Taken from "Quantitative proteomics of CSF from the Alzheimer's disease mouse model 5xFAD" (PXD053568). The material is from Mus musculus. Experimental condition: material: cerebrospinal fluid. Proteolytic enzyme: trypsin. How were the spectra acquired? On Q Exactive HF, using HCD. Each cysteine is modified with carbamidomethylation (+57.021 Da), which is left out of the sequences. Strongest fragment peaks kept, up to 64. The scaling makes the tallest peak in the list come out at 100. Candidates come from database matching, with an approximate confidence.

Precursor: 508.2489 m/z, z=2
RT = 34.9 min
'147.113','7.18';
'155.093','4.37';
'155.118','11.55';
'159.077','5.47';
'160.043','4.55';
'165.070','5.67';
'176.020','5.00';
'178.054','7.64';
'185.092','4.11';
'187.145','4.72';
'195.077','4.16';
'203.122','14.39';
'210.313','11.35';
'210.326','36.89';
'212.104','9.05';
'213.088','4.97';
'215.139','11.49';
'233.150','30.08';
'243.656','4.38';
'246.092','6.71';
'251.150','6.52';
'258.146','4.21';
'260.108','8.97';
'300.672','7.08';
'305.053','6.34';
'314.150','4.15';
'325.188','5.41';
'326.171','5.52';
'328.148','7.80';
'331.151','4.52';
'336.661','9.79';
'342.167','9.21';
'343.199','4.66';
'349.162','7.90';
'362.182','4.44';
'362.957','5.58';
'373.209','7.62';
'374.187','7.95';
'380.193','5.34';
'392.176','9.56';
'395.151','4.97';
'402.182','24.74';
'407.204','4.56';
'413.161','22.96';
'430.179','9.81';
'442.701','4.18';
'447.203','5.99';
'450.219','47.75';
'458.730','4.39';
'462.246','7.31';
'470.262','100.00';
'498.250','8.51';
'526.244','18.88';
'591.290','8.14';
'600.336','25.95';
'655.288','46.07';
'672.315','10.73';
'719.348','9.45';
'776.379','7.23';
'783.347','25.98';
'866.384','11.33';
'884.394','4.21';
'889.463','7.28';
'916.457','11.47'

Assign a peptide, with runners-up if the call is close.
M[+15.9949]QHLEQTL
Assignment confidence: 0.85
Alternatives: MQH[+15.9949]LEQTL, 0.10

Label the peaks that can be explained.
b5 at 655.288; y2 at 233.150; b6 at 783.347; b3 at 413.161; b4 at 526.244; y2-H2O at 215.139; b7-H2O at 866.384; b6++ at 392.176; b6-CH4SO at 719.348; b2-CH4SO at 212.104; a4 at 498.250; b5-CH4SO at 591.290; b3-CH4SO at 349.162; b5++ at 328.148; b4-CH4SO at 462.246; internal HLE at 380.193; b3-H2O at 395.151; y3-H2O at 343.199; internal HLE-H2O at 362.182; b7 at 884.394; b7++ at 442.701

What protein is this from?
Alpha-1-antitrypsin 1-1 (Serpina1a, P07758), residues 278 to 285 (not unique: other genes encoding it, 4).